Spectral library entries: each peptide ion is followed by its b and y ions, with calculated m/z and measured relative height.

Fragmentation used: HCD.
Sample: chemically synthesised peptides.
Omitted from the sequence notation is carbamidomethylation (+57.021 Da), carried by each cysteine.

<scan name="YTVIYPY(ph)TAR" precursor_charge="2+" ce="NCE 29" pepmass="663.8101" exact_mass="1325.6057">
<mz_array>175.119 265.118 344.147 364.187 425.678 477.271 482.220 590.233 687.286 850.349 963.434 1062.502 1163.550</mz_array>
<intensity_array>2.0 14.0 8.0 15.0 15.0 7.0 2.0 1.0 78.0 100.0 49.0 23.0 3.0</intensity_array>
<label>"y1" "b2" "y5++" "b3" "y6++" "b4" "y7++" "y4" "y5" "y6" "y7" "y8" "y9"</label>
</scan>

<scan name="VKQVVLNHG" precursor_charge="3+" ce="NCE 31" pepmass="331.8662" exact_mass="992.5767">
<mz_array>213.098 220.616 228.171 327.141 356.229 440.225 447.761 455.298 539.294 554.366 638.362</mz_array>
<intensity_array>100.0 2.0 20.0 38.0 42.0 48.0 1.0 30.0 9.0 2.0 3.0</intensity_array>
<label>"y2" "y4++" "b2" "y3" "b3" "y4" "y8++" "b4" "y5" "b5" "y6"</label>
</scan>

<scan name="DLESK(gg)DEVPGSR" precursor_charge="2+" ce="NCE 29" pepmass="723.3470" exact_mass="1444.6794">
<mz_array>175.119 229.118 319.172 358.161 416.225 445.193 501.254 515.294 544.770 609.291 644.336 665.833 687.331 759.363 802.358 931.400 1001.501 1030.469 1088.533 1217.576</mz_array>
<intensity_array>3.0 16.0 4.0 7.0 100.0 3.0 4.0 13.0 11.0 4.0 13.0 2.0 2.0 31.0 5.0 3.0 11.0 7.0 20.0 7.0</intensity_array>
<label>"y1" "b2" "y3" "b3" "y4" "b4" "y8++" "y5" "y9++" "y10++" "y6" "y11++" "b5" "y7" "b6" "b7" "y8" "b8" "y9" "y10"</label>
</scan>

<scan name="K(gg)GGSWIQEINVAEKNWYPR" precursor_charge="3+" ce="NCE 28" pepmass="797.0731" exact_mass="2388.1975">
<mz_array>175.119 272.172 300.167 357.188 432.230 435.235 436.225 444.220 500.746 532.270 557.288 581.804 614.309 621.314 630.299 638.825 663.844 695.367 735.357 743.383 759.889 823.918 863.452 871.442 880.460 973.500 992.495 1000.485 1017.016 1045.526 1063.532 1074.037 1113.569 1276.643 1518.770</mz_array>
<intensity_array>15.0 40.0 28.0 31.0 20.0 23.0 13.0 31.0 24.0 10.0 12.0 13.0 14.0 21.0 42.0 34.0 11.0 17.0 60.0 49.0 23.0 59.0 40.0 28.0 45.0 46.0 39.0 45.0 19.0 96.0 100.0 70.0 17.0 48.0 11.0</intensity_array>
<label>"y1" "y2" "b2" "b3" "y6++" "y3" "b7++" "b4" "b8++" "y8++" "b9++" "y9++" "b10++" "y4" "b5" "y10++" "b11++" "y11++" "y5" "b6" "y12++" "y13++" "y6" "b7" "y14++" "y15++" "y7" "b8" "y16++" "y17++" "y8" "y18++" "b9" "y10" "y12"</label>
</scan>

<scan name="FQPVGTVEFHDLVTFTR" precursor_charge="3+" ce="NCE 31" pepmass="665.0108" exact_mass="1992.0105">
<mz_array>175.119 276.134 276.167 423.235 494.764 524.283 568.298 623.351 632.820 682.354 732.878 736.435 761.388 810.923 851.462 859.433 988.521 1135.589 1264.632 1363.700 1464.748 1521.770</mz_array>
<intensity_array>6.0 53.0 3.0 5.0 9.0 16.0 9.0 11.0 6.0 9.0 8.0 18.0 64.0 19.0 33.0 100.0 29.0 26.0 25.0 10.0 2.0 10.0</intensity_array>
<label>"y1" "b2" "y2" "y3" "y8++" "y4" "y9++" "y5" "y10++" "y11++" "y12++" "y6" "y13++" "y14++" "y7" "b15++" "y8" "y9" "y10" "y11" "y12" "y13"</label>
</scan>

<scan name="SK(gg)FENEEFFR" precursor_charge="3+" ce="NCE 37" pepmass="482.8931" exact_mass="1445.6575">
<mz_array>175.119 235.132 322.187 330.177 469.256 477.246 598.298 606.288 720.331 727.341 841.384 849.374 970.427 1117.495</mz_array>
<intensity_array>48.0 3.0 55.0 14.0 100.0 14.0 46.0 6.0 4.0 12.0 8.0 2.0 2.0 1.0</intensity_array>
<label>"y1" "y3++" "y2" "b2" "y3" "b3" "y4" "b4" "b5" "y5" "y6" "b6" "y7" "y8"</label>
</scan>

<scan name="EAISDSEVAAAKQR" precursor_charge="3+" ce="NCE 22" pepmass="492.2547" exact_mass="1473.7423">
<mz_array>201.087 436.751 480.267 537.781 581.297 637.839 644.384 673.357</mz_array>
<intensity_array>4.0 2.0 15.0 23.0 100.0 17.0 1.0 2.0</intensity_array>
<label>"b2" "y8++" "y9++" "y10++" "y11++" "y12++" "y6" "y13++"</label>
</scan>

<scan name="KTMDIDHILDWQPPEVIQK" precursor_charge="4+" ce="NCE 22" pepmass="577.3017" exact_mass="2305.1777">
<mz_array>147.113 275.171 357.213 388.255 405.740 456.892 476.217 477.739 487.324 499.578 534.281 573.302 591.795 616.366 684.834 713.419 720.698 748.864 810.472 1182.582</mz_array>
<intensity_array>1.0 1.0 2.0 2.0 100.0 19.0 1.0 2.0 3.0 7.0 5.0 4.0 34.0 3.0 41.0 32.0 2.0 55.0 77.0 2.0</intensity_array>
<label>"y1" "y2" "y6++" "y3" "y7++" "b11+++" "b4" "b8++" "y4" "b12+++" "b9++" "y14+++" "b10++" "y5" "b11++" "y6" "b18+++" "b12++" "y7" "b10"</label>
</scan>

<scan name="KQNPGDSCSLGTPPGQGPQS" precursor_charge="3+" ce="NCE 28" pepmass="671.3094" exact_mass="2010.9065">
<mz_array>106.050 234.108 257.161 331.161 371.204 388.183 444.187 468.257 487.703 516.241 544.245 572.756 573.263 623.280 640.305 670.315 671.806 748.844 767.368 841.384 868.416 887.368 925.437 974.400 1087.484 1144.505 1245.553</mz_array>
<intensity_array>9.0 4.0 4.0 21.0 11.0 14.0 3.0 3.0 7.0 6.0 9.0 9.0 9.0 27.0 8.0 14.0 65.0 4.0 100.0 6.0 5.0 4.0 5.0 14.0 9.0 9.0 19.0</intensity_array>
<label>"y1" "y2" "b2" "y3" "b3" "y4" "b8++" "b4" "b9++" "y5" "b10++" "b11++" "y6" "b12++" "b6" "y7" "b13++" "b15++" "y8" "b17++" "y9" "b8" "y10" "b9" "b10" "b11" "b12"</label>
</scan>

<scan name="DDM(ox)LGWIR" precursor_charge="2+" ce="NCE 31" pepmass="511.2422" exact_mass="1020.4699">
<mz_array>175.119 231.061 288.203 378.097 396.215 474.282 531.304 548.202 644.388 791.423</mz_array>
<intensity_array>24.0 10.0 15.0 39.0 5.0 15.0 100.0 1.0 52.0 10.0</intensity_array>
<label>"y1" "b2" "y2" "b3" "y6++" "y3" "y4" "b5" "y5" "y6"</label>
</scan>

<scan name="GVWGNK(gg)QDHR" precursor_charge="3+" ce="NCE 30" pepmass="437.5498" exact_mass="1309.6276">
<mz_array>157.097 175.119 312.178 399.204 427.205 456.226 484.736 555.263 568.765 577.776 797.401 911.444 968.466</mz_array>
<intensity_array>24.0 27.0 76.0 13.0 16.0 27.0 93.0 40.0 12.0 100.0 9.0 12.0 20.0</intensity_array>
<label>"b2" "y1" "y2" "y5++" "y3" "y6++" "y7++" "y4" "b9++" "y8++" "y5" "y6" "y7"</label>
</scan>

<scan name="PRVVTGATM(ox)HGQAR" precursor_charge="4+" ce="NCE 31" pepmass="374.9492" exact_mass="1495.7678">
<mz_array>127.584 175.119 177.118 226.653 239.115 246.156 254.161 284.651 305.687 353.230 358.169 374.215 408.693 431.236 441.559 444.211 452.298 467.246 472.722 523.246 553.346 562.287 568.295 610.367 715.330 816.378</mz_array>
<intensity_array>3.0 41.0 12.0 9.0 6.0 12.0 97.0 49.0 3.0 78.0 20.0 17.0 38.0 100.0 3.0 15.0 66.0 7.0 49.0 21.0 5.0 8.0 83.0 16.0 8.0 5.0</intensity_array>
<label>"b2++" "y1" "b3++" "b4++" "y6+++" "y2" "b2" "y5++" "b6++" "b3" "y6++" "y3" "y7++" "y4" "b13+++" "y8++" "b4" "y13+++" "y9++" "y10++" "b5" "b11++" "y5" "b6" "y6" "y7"</label>
</scan>